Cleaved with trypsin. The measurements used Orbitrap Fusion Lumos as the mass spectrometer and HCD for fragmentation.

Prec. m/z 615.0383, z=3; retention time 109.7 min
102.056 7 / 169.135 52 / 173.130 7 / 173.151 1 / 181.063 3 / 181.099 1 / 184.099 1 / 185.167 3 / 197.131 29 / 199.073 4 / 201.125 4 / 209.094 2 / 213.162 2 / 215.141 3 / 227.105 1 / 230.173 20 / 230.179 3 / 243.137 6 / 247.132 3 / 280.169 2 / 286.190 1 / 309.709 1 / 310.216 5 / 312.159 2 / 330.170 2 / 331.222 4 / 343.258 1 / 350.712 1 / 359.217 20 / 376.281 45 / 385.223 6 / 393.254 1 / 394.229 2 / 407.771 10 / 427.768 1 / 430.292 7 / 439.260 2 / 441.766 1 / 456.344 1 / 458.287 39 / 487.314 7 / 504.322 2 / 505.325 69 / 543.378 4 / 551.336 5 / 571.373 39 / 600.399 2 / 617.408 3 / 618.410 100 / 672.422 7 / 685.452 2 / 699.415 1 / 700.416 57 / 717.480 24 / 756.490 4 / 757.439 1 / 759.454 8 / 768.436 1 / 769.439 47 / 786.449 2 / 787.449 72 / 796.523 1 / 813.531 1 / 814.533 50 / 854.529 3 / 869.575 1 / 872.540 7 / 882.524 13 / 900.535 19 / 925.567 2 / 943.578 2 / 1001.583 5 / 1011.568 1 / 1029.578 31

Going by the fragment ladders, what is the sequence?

A neutral mass of 1842.093 Da follows from the precursor at m/z 615.0383 with charge 3+.

y series (read from the C-terminus; start 19.018, water plus a proton):
y1 376.281: +357.263 = K(+229.16)
y2 505.325: +129.044 = E
y3 618.410: +113.085 = L/I
y4 717.480: +99.070 = V
y5 814.533: +97.053 = P
y6 943.578: +129.045 = E
Last y ion to whole peptide (MH+): 899.52 = an unread stretch

b series, N-terminal residue first, counted from a proton (1.007):
b1 359.217: +358.210 = E with the terminal +229.16
b2 458.287: +99.070 = V
b3 571.373: +113.086 = L/I
b4 700.416: +129.043 = E
b5 787.449: +87.033 = S
b6 900.535: +113.086 = L/I
b7 1029.578: +129.043 = E

matched_peptide = (tmt)-EVLESLEPVLEK(tmt); calculated_mass = 1842.076 Da. These steps cannot tell L from I.

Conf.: 99%
Peak assignments:
- 102.056: imm(E)
- 169.135: int. PV-CO
- 173.130: int. SL-CO
- 185.167: int. VL-CO
- 197.131: int. PV
- 201.125: int. SL
- 209.094: int. EP-H2O
- 213.162: int. VL
- 215.141: int. LE-CO
- 227.105: int. EP
- 230.173: intact tag
- 243.137: int. LE
- 309.709: y3^2
- 310.216: int. PVL
- 312.159: int. LES-H2O
- 330.170: int. LES
- 331.222: a1
- 359.217: b1
- 376.281: y1
- 407.771: y5^2
- 430.292: a2
- 439.260: int. LEPV
- 458.287: b2
- 487.314: y2-H2O
- 505.325: y2
- 543.378: a3
- 571.373: b3
- 600.399: y3-H2O
- 618.410: y3
- 672.422: a4
- 700.416: b4
- 717.480: y4
- 759.454: a5
- 769.439: b5-H2O
- 787.449: b5
- 796.523: y5-H2O
- 814.533: y5
- 872.540: a6
- 882.524: b6-H2O
- 900.535: b6
- 925.567: y6-H2O
- 943.578: y6
- 1001.583: a7
- 1011.568: b7-H2O
- 1029.578: b7